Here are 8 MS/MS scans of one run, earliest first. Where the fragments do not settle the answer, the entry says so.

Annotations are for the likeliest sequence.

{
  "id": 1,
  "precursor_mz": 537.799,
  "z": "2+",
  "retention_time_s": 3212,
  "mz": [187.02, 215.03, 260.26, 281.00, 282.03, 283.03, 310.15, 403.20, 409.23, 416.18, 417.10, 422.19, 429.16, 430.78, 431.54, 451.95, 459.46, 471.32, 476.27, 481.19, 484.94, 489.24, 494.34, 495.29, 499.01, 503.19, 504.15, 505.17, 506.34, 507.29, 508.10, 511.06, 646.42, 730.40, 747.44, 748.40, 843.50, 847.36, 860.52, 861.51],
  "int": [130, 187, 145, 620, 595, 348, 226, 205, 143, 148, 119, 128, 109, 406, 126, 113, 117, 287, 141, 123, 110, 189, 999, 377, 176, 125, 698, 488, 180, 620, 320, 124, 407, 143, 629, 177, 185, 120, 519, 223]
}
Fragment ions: 747.44 y_6, 860.52 y_7, 646.42 y_5, 430.78 y_7^2+, 861.51 y_7 iso1, 403.20 y_3, 843.50 b_7, 748.40 y_6 iso1, 730.40 y_6-NH3
Assignment: ITITNEK[+43.0058]GR
Assignment confidence: 85%

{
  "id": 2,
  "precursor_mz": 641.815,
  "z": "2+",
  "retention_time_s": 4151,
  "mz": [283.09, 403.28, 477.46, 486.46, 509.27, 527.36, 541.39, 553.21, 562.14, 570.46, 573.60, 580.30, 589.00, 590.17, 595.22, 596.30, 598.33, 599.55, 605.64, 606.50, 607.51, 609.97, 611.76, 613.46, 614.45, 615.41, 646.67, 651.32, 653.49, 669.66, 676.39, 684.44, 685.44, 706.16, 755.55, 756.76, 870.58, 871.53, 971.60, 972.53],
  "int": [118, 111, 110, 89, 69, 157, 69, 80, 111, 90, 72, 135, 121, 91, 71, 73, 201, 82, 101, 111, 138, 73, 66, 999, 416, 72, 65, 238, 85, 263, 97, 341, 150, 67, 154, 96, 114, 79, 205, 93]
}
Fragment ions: 613.46 y_6, 614.45 y_6 iso1, 684.44 y_7, 651.32 b_6-H2O, 971.60 y_10, 598.33 b_5, 527.36 b_4, 755.55 y_8, 685.44 y_7 iso1, 580.30 b_5-H2O, 870.58 y_9, 403.28 y_4, 477.46 y_10-H2O^2+, 972.53 y_10 iso1, 570.46 a_5, 486.46 y_10^2+, 871.53 y_9 iso1, 596.30 y_6-NH3, 509.27 b_4-H2O
Assignment: YFTDAAPIGNGR as its M+1 isotope
Assignment confidence: 99%

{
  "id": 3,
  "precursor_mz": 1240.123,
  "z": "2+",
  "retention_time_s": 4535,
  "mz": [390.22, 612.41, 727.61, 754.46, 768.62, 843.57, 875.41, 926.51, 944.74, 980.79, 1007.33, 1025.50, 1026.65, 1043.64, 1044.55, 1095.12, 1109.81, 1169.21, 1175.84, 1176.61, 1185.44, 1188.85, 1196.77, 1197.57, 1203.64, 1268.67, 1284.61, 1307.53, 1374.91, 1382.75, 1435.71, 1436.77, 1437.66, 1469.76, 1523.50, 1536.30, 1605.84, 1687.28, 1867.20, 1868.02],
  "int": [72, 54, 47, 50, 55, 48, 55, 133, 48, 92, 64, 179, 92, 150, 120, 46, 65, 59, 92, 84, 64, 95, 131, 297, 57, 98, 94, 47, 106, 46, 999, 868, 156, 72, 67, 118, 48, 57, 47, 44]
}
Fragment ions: 1435.71 y_15, 1436.77 y_15 iso1, 1025.50 b_10-H2O, 1043.64 b_10, 926.51 b_9-H2O, 1196.77 y_12, 1044.55 b_10 iso1, 980.79 y_10, 1026.65 b_10-H2O iso1, 1109.81 y_11, 612.41 y_6, 944.74 b_9, 1605.84 y_17, 1867.20 b_19, 1868.02 b_19 iso1
Assignment: TVEAIEETAVPAASEPEAAPAAEPK as its M+1 isotope
Assignment confidence: 90%

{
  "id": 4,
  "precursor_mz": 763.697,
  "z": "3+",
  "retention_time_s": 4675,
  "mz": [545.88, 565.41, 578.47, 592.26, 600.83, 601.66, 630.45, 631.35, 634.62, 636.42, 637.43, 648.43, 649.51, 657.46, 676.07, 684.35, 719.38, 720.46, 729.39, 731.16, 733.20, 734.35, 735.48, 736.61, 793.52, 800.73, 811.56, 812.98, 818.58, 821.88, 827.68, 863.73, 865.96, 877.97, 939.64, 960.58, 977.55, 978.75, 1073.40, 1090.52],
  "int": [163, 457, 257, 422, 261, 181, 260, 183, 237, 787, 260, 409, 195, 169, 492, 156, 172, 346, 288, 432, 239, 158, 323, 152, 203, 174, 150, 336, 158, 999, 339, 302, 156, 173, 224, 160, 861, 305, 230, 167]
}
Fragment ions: 821.88 y_17^2+, 636.42 y_6, 676.07 y_15^2+, 565.41 y_5, 648.43 b_6, 827.68 b_17^2+, 735.48 y_7, 630.45 b_6-H2O, 637.43 y_6 iso1, 939.64 b_8, 793.52 b_7-H2O, 649.51 b_6 iso1, 877.97 y_18^2+, 818.58 b_17-H2O^2+, 736.61 y_7 iso1, 811.56 b_7
Assignment: GFQTTLYQGN[+0.9840]GGGANSVAPGYTK
Assignment confidence: 70%
Other contenders: GFQTTLYQGNGGGAN[+0.9840]SVAPGYTK (10%)

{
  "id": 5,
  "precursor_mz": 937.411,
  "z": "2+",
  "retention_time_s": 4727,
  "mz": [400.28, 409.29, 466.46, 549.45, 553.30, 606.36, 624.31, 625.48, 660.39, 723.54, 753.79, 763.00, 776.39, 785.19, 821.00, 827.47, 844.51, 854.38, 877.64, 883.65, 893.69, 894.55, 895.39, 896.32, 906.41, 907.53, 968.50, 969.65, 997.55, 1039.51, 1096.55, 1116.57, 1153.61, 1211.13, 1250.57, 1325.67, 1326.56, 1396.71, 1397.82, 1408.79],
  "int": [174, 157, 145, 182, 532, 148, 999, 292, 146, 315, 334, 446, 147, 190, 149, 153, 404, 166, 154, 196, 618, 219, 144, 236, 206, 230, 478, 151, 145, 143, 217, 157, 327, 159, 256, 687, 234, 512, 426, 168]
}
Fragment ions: 624.31 y_6, 1325.67 y_14, 553.30 y_5, 1396.71 y_15, 968.50 y_9, 763.00 y_16^2+, 1397.82 y_15 iso1, 844.51 y_17^2+, 1153.61 y_12, 723.54 y_7, 625.48 y_6 iso1, 1250.57 b_13, 1326.56 y_14 iso1, 1096.55 y_11, 906.41 b_10, 1408.79 b_15, 854.38 y_8, 409.29 y_3, 969.65 y_9 iso1, 466.46 y_4, 1039.51 y_10
Assignment: DAYQAN[+0.9840]GGGANMVASGFSR
Assignment confidence: 95%

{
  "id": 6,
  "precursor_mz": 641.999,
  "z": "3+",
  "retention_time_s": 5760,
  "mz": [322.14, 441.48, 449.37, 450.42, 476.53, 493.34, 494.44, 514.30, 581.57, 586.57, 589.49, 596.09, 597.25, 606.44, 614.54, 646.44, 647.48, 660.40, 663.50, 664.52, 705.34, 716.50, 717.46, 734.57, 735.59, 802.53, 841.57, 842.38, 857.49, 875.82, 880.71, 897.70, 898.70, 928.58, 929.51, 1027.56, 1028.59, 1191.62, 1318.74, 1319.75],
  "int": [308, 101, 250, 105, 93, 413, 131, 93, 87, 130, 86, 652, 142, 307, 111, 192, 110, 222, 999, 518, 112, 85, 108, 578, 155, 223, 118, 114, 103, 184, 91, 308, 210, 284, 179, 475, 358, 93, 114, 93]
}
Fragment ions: 663.50 y_5, 596.09 b_11^2+, 734.57 y_6, 664.52 y_5 iso1, 1027.56 b_10, 493.34 y_3, 1028.59 b_10 iso1, 322.14 y_2, 897.70 y_7, 606.44 y_4, 928.58 b_9, 449.37 y_7^2+, 898.70 y_7 iso1, 646.44 y_5-NH3, 875.82 b_16^2+, 929.51 b_9 iso1, 735.59 y_6 iso1, 494.44 y_3 iso1, 841.57 y_15^2+, 1318.74 b_13, 614.54 b_5, 717.46 y_6-NH3, 857.49 b_8, 1319.75 b_13 iso1, 514.30 b_10^2+, 589.49 y_4-NH3, 716.50 b_14^2+ or y_6-H2O
Assignment: IEEELGDAAVYAGLK[+43.0058]FR
Assignment confidence: 90%

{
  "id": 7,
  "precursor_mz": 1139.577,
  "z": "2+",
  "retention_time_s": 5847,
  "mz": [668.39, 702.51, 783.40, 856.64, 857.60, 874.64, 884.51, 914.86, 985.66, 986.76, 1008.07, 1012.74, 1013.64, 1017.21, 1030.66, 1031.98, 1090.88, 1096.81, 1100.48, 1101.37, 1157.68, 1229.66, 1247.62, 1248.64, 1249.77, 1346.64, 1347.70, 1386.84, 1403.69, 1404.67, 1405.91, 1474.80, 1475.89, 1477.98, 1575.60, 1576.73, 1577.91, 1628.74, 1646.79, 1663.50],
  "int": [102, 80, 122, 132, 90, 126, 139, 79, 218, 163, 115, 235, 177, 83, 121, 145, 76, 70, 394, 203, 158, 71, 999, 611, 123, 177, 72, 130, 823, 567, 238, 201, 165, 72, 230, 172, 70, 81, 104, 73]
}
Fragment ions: 1247.62 y_11, 1403.69 y_13, 1248.64 y_11 iso1, 1404.67 y_13 iso1, 1100.48 y_10, 1012.74 b_10-H2O, 985.66 y_9, 1101.37 y_10 iso1, 1474.80 y_14, 1346.64 y_12, 1475.89 y_14 iso1, 986.76 y_9 iso1, 884.51 y_8, 856.64 b_8-H2O, 874.64 b_8, 783.40 y_7, 1030.66 b_10, 1646.79 y_16, 668.39 y_6, 1017.21 y_19-H2O^2+, 1628.74 y_16-H2O, 702.51 b_6, 1477.98 b_14-NH3, 1347.70 y_12 iso1, 1229.66 y_11-H2O
Assignment: LLYQLATAGVFDTTDAGTTYR as its M+1 isotope
Assignment confidence: 99%

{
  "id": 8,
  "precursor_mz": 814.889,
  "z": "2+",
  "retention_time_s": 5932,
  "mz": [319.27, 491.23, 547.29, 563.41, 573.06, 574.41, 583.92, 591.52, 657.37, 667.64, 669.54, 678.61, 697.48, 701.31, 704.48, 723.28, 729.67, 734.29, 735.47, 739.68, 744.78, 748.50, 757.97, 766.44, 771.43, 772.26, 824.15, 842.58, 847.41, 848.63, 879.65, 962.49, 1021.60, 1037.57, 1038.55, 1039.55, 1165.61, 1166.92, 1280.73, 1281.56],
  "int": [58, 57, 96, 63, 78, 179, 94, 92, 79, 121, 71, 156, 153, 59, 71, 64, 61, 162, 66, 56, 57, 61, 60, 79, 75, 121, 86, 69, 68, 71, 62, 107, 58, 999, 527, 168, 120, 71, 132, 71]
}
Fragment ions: 1037.57 y_8, 1038.55 y_8 iso1, 574.41 b_5-NH3, 678.61 y_5, 697.48 y_11^2+, 1280.73 y_10, 1165.61 y_9, 547.29 y_4, 591.52 b_5, 1281.56 y_10 iso1, 563.41 a_5
Assignment: AYLDQPDFMQMLR as its M+1 isotope
Assignment confidence: 99%

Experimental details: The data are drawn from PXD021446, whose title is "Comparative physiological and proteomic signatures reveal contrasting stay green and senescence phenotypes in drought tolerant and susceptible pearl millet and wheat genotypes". Organisms in this study: Triticum aestivum and [Pennisetum] glaucum subsp. monodii. SDS/phenol protein extraction, SDS-PAGE pre-fractionation, in-gel trypsin digestion; 1 µg peptides on EASY-Spray C18 50 cm column, 90 min gradient, nESI-MS/MS on LTQ Orbitrap Elite, top-20 CID data-dependent acquisition; NSAF label-free quantification. Proteolysis was carried out with trypsin. The instrument was LTQ Orbitrap Elite, and the fragmentation method was CID. Low-resolution MS/MS; allow 0.5 m/z on fragment masses.